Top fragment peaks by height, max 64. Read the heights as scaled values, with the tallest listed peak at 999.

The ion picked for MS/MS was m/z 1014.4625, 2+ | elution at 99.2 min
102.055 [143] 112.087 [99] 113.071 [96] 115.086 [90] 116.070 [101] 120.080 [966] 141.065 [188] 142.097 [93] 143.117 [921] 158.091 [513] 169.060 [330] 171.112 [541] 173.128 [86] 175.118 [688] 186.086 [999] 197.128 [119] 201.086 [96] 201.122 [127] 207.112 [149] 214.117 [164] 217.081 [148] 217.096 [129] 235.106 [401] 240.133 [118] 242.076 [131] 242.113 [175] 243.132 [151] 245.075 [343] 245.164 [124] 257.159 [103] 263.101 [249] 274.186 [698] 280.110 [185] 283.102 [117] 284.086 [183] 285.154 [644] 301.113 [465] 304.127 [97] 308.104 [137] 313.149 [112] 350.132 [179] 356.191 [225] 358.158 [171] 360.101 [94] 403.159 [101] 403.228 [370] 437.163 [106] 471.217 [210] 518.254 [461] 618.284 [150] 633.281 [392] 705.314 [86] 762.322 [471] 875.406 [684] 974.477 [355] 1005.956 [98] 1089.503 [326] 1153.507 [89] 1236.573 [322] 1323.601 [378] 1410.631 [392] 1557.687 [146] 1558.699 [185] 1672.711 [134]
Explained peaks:
102.055 immonium E
112.087 immonium R-NH3
120.080 immonium F
143.117 a2
158.091 y1-NH3
171.112 b2
175.118 y1
186.086 internal NA
207.112 internal FS-CO
214.117 internal VN
217.081 internal ED-CO
217.096 internal FS-H2O
235.106 internal FS
243.132 internal LE
245.075 internal ED
257.159 a3
263.101 internal DF
274.186 y2
285.154 b3
301.113 internal NAD
350.132 internal DFS
356.191 b4
358.158 internal LED
360.101 internal EDD
403.228 y3
437.163 internal DFSS
471.217 b5
518.254 y4
618.284 b6
633.281 y5
705.314 b7
762.322 y6
875.406 y7
974.477 y8
1089.503 y9
1153.507 b11
1236.573 y10
1323.601 y11
1410.631 y12
1557.687 y13
1558.699 y13+i
1672.711 y14
First choice: AVNADFSSFDVLEDDEVR
Assignment confidence: very strong, 99%
Molecular formula: C87H130N22O34; Monoisotopic mass: 2026.9120 Da; Matched intensity: 83%; Backbone bonds with an ion: 16 of 17; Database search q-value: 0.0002; Neutral mass: 2026.910 Da

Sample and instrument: The sample was prepared from Brugia malayi. Sample details: material: microfilariae; time: microfilariae; treatment: PNGase F deglycosylation in 18O water; extract: total tryptic peptides (no enrichment). Digestion was done with trypsin. Data were collected with HCD fragmentation on Q Exactive.